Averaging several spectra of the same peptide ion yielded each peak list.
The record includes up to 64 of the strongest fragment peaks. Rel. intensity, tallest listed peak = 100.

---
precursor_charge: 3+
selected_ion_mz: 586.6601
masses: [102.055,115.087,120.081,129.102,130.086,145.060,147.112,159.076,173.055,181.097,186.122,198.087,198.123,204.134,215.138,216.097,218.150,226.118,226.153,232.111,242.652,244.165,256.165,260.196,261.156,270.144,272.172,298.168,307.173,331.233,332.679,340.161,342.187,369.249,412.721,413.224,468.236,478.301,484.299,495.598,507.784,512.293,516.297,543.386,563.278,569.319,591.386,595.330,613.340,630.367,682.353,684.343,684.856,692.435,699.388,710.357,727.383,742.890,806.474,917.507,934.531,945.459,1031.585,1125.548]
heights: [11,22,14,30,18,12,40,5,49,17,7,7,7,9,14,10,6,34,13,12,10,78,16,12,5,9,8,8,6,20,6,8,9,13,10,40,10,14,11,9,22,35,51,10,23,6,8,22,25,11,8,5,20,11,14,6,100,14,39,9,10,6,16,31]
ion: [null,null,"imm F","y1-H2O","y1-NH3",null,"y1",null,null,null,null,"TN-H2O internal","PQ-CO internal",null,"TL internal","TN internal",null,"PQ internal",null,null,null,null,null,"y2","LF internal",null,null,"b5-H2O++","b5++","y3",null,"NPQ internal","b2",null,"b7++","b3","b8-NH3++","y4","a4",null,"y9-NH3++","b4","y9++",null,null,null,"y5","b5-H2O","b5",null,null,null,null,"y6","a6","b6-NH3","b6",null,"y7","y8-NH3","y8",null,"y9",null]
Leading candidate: [+57.0215]-RQAVTNPQNTLFAIK 99%
Calculated monoisotopic mass: 1756.9584 Da
Explained intensity: 61%
Cleavages seen: 13 of 14
Protein: Chaperone protein DnaK (dnaK, P0A6Y8)
Position in protein: 56-70
Species: Escherichia coli

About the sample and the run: The sample was sourced from Escherichia coli. Precursors were fragmented using HCD.